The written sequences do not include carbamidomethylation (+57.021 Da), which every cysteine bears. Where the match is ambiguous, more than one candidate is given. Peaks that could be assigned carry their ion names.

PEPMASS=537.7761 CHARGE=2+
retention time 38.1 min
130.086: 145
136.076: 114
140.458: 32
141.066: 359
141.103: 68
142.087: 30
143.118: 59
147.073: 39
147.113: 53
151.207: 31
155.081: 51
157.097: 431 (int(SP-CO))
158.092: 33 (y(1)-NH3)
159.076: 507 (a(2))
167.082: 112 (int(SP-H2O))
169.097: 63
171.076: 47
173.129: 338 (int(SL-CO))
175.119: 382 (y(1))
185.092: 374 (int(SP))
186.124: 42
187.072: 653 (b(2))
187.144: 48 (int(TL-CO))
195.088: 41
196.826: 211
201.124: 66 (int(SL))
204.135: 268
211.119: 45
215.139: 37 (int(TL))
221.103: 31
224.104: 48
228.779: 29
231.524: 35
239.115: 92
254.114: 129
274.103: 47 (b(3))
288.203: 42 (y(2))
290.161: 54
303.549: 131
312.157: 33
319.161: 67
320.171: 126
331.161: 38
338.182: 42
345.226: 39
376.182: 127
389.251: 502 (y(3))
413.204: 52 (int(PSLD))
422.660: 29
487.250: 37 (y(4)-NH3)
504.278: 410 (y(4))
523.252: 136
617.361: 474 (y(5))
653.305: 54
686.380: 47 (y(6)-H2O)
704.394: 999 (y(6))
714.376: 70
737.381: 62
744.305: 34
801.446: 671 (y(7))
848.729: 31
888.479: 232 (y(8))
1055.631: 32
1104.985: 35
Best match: GESPSLDTLR
Chance of being right: 0.99
Mods: none
Chemical formula: C44H75N13O18
Error: +2.2 ppm
Bonds covered: 8 of 9
Stretches of unproven order: G1-E2

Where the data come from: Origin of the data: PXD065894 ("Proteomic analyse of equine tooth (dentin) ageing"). Source species: Equus caballus. The sample: material: dentin. Protease for the digest: trypsin. Measurements were performed with Q Exactive HF as the instrument.